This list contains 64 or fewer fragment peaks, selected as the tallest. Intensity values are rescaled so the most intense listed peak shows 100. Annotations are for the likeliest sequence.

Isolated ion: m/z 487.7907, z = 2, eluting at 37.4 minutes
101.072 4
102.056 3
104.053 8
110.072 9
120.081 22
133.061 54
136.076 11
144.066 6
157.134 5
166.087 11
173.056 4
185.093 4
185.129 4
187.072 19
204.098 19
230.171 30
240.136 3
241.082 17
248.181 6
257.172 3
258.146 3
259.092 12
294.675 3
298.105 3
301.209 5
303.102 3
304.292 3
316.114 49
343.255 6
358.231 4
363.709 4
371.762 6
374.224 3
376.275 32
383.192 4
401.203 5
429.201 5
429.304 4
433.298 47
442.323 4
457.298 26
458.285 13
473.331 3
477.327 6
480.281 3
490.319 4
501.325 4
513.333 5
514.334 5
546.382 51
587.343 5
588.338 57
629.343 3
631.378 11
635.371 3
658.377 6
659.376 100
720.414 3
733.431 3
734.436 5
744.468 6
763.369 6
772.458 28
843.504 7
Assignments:
y1: 376.275
y2: 433.298
y3: 546.382
b1: 144.066
b2: 259.092
b3: 316.114
b4: 429.201
b2-H2O: 241.082
b3-H2O: 298.105
a4: 401.203
tag ion: 230.171
Best candidate: (+42.01)-TDGILGK(+229.16)
Confidence: probable
Other possibilities: (+42.01)-TDGIIGK(+229.16) (outside chance)
The sequence fits with Ile and with Leu.
Calculated monoisotopic mass: 973.5647 Da
Precursor mass error: +2.2 ppm
Bonds covered: 6 of 6
Neutral mass: 973.567 Da
Order taken from the database: none

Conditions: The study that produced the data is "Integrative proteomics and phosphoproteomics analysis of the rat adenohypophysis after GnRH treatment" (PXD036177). The analysed material came from Rattus norvegicus. Recorded for this sample: material: adenohypophysis; multiplexed conditions: negative control and GnRH (gonadorelin) treated. Proteolysis: trypsin. Tandem mass spectra were obtained on Q Exactive HF by means of HCD fragmentation.